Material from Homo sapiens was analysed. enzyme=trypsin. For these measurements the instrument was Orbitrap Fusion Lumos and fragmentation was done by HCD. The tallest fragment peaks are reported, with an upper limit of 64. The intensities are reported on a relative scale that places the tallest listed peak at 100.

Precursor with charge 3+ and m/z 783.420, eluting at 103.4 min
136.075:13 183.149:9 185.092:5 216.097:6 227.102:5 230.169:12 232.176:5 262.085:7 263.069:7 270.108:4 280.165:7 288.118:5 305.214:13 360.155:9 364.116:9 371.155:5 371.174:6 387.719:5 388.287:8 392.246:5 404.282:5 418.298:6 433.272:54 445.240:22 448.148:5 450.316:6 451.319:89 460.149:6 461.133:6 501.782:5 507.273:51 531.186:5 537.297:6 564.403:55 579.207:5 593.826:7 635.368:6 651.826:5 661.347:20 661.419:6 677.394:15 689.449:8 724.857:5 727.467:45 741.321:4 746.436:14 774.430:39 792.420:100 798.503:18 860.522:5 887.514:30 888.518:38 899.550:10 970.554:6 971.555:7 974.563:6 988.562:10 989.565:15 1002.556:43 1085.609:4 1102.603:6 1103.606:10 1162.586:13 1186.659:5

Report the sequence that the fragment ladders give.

The precursor at m/z 783.420 with charge 3+ has a neutral mass of 2347.238 Da.

Series: y; read from: C-terminus; start: water plus a proton (19.018):
y1 451.319: +432.301 = K(+304.21)
y2 564.403: +113.084 = L/I
y3 727.467: +163.064 = Y
y4 798.503: +71.036 = A
y5 899.550: +101.047 = T
y7 1085.609: +186.059 = maybe A + D, or E + G; order not shown
y8 1186.659: +101.050 = T
From the final y ion to the whole peptide (MH+): 1161.59 = residues not identified by this step

b series, read from the N-terminus, beginning at a proton (1.007):
b1 433.272: +432.265 = Q with the terminal +304.21
b3 677.394: +244.122 = maybe F + P, or L/I + M; order not shown
b4 792.420: +115.026 = D
b6 1002.556: +210.136 = maybe L/I + P; order not shown
b7 1162.586: +160.030 = C(+57.02)

From these steps alone: [TMTpro]-Q(244.122 Da)D(210.136 Da)C[Carbamidomethyl]T(186.059 Da)TAYLK[TMTpro]. L stands for leucine or isoleucine, which have the same mass.

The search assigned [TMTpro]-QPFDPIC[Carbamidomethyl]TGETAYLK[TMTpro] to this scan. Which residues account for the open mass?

244.122 = PF (calculated 244.121)
210.136 = PI (calculated 210.137)
186.059 = GE (calculated 186.064)
The whole peptide comes to 2347.238 Da, against 2347.238 measured.

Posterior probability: 0.99
Identified fragments: 792.420: b4, 451.319: y1, 564.403: y2, 433.272: b1, 727.467: y3, 1002.556: b6, 798.503: y4, 677.394: b3, 1162.586: b7, 305.214: tag ion, 136.075: Y immonium, 899.550: y5, 360.155: internal-PFD, 262.085: internal-C[Carbamidomethyl]T, 974.563: a6, 371.174: internal-PIC[Carbamidomethyl], 1186.659: y8, 448.148: internal-C[Carbamidomethyl]TGE, 288.118: internal-TGE, 270.108: internal-TGE-H2O, 1085.609: y7